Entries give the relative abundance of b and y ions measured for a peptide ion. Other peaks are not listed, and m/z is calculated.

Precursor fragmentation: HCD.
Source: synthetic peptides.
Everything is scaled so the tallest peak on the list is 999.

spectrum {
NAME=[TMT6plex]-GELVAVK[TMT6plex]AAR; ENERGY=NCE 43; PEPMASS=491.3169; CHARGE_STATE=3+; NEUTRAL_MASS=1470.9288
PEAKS
[175.119,999] (y1)|[246.156,60] (y2)|[287.192,200] (b1)|[317.193,90] (y3)|
[337.729,10] (y4(2+))|[387.263,50] (y5(2+))|[416.234,500] (b2)|[422.782,60] (y6(2+))|
[472.316,60] (y7(2+))|[528.858,140] (y8(2+))|[529.318,490] (b3)|[578.379,250] (b7(2+))|
[593.379,50] (y9(2+))|[613.897,120] (b8(2+))|[628.387,310] (b4)|[649.416,100] (b9(2+))|
[674.451,40] (y4)|[699.424,270] (b5)|[773.519,40] (y5)|[798.492,80] (b6)|
[844.557,120] (y6)|[943.625,60] (y7)
}

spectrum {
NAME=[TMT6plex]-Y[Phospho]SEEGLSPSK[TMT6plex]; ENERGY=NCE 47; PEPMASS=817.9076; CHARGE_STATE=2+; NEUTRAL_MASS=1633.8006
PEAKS
[376.276,659] (y1)|[463.308,210] (y2)|[473.200,679] (b1)|[560.232,320] (b2)|
[560.361,999] (y3)|[647.393,460] (y4)|[689.274,490] (b3)|[760.477,60] (y5)|
[817.498,140] (y6)|[818.317,400] (b4)|[875.339,480] (b5)|[988.423,120] (b6)
}

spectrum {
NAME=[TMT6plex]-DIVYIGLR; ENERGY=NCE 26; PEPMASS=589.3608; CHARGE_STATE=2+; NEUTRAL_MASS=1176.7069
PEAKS
[175.119,969] (y1)|[288.203,30] (y2)|[345.197,589] (b1)|[458.281,270] (b2)|
[557.350,470] (b3)|[621.372,170] (y5)|[720.413,779] (b4)|[833.497,999] (b5)|
[890.518,749] (b6)|[1003.603,450] (b7)
}

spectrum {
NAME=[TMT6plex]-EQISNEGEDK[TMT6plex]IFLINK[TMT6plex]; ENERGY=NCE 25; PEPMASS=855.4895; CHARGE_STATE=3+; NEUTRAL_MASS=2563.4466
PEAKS
[359.213,100] (b1)|[376.276,180] (y1)|[487.271,100] (b2)|[490.319,210] (y2)|
[600.355,100] (b3)|[603.403,150] (y3)|[667.452,999] (y7(2+))|[716.487,130] (y4)|
[724.966,130] (y8(2+))|[789.487,50] (y9(2+))|[794.915,240] (b10(2+))|[801.430,70] (b5)|
[817.998,240] (y10(2+))|[851.457,430] (b11(2+))|[863.555,210] (y5)|[882.519,50] (y11(2+))|
[924.991,230] (b12(2+))|[930.473,110] (b6)|[939.540,50] (y12(2+))|[976.639,50] (y6)|
[981.533,270] (b13(2+))|[983.057,220] (y13(2+))|[1038.075,210] (b14(2+))|[1039.599,130] (y14(2+))|
[1095.096,170] (b15(2+))|[1103.628,170] (y15(2+))|[1231.564,310] (b9)
}

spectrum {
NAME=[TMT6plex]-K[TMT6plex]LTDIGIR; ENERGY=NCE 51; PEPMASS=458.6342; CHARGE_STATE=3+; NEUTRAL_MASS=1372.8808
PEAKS
[175.119,999] (y1)|[288.203,60] (y2)|[294.218,170] (b1(2+))|[345.224,140] (y3)|
[350.760,90] (b2(2+))|[401.284,120] (b3(2+))|[458.309,889] (y4)|[458.797,749] (b4(2+))|
[573.336,50] (y5)|[587.428,40] (b1)|[674.383,40] (y6)|[787.467,50] (y7)|
[916.587,40] (b4)
}

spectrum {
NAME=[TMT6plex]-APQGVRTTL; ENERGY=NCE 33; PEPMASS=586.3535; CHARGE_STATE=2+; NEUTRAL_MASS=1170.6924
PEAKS
[132.102,20] (y1)|[233.150,70] (y2)|[301.207,879] (b1)|[334.197,20] (y3)|
[419.758,280] (b6(2+))|[436.253,80] (y8(2+))|[470.282,70] (b7(2+))|[490.298,20] (y4)|
[520.806,150] (b8(2+))|[526.319,100] (b3)|[583.340,120] (b4)|[646.388,60] (y6)|
[682.409,130] (b5)|[774.447,20] (y7)|[871.500,999] (y8)
}